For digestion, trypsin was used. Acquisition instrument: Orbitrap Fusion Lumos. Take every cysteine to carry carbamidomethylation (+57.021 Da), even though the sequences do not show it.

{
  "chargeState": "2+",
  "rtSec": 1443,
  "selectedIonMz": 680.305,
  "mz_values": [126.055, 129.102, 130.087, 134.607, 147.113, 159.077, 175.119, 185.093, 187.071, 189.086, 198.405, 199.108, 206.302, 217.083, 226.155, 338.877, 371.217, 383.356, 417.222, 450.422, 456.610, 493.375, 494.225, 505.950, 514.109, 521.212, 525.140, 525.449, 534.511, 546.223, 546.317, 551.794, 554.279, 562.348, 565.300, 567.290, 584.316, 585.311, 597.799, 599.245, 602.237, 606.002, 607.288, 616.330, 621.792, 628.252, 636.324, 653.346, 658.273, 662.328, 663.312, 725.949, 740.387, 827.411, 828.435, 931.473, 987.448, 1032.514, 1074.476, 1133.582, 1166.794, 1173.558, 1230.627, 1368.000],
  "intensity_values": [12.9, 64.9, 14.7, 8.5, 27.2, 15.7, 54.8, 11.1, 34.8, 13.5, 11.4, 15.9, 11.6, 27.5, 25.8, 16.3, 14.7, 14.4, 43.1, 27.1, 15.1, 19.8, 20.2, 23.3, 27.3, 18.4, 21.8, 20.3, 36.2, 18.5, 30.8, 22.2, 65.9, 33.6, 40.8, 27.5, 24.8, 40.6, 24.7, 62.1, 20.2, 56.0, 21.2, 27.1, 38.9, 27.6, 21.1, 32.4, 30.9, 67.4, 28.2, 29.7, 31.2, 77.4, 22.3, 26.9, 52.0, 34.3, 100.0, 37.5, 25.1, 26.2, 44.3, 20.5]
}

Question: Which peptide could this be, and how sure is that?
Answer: GEVSCSSVHGANR
Confidence: 99%

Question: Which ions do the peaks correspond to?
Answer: a2 (159.077), y1 (175.119), b2 (187.071), y4 (417.222), y9 2+ (494.225), y5 (554.279), y6-NH3 (636.324), y6 (653.346), y7 (740.387), y8 (827.411), y9 (987.448), y10 (1074.476)

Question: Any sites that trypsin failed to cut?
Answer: Zero.

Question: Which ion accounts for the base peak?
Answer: The peak at m/z 1074.476 is y10: the last 10 residues (SCSSVHGANR), charge 1+.